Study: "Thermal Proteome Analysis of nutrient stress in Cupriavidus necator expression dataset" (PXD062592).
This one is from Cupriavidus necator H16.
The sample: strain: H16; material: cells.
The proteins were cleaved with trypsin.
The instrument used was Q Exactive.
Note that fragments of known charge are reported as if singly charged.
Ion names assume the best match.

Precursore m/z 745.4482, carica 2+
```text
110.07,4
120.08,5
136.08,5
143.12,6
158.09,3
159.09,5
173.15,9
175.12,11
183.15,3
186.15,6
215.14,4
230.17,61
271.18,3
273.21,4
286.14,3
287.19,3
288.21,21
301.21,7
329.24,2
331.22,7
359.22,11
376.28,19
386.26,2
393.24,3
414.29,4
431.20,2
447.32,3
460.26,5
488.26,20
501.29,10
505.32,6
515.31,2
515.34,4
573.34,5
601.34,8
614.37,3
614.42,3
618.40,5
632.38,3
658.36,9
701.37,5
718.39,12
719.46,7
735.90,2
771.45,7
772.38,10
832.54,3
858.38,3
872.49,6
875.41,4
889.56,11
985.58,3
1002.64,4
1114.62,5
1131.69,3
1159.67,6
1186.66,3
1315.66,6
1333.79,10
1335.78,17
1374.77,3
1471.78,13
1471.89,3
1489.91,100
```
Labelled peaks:
* 376.28 = y1
* 505.32 = y2
* 618.40 = y3
* 719.46 = y4
* 832.54 = y5
* 889.56 = y6
* 1002.64 = y7
* 1131.69 = y8
* 359.22 = b1
* 488.26 = b2
* 601.34 = b3
* 658.36 = b4
* 771.45 = b5
* 872.49 = b6
* 985.58 = b7
* 1114.62 = b8
* 331.22 = a1
* 460.26 = a2
* 573.34 = a3
* 230.17 = intact tag
Match: (tmt)-EEIGLTLEK(tmt)
Assignment confidence: confident
Alternatives: n/a
Elemental formula: C61[13C]8H118N12[15N]2O21
Intensity explained: 37%
Cleavages seen: 8 of 8
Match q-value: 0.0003
Taxon: Cupriavidus necator
Precursor neutral mass: 1488.882 Da
Termini: one end was not made by the enzyme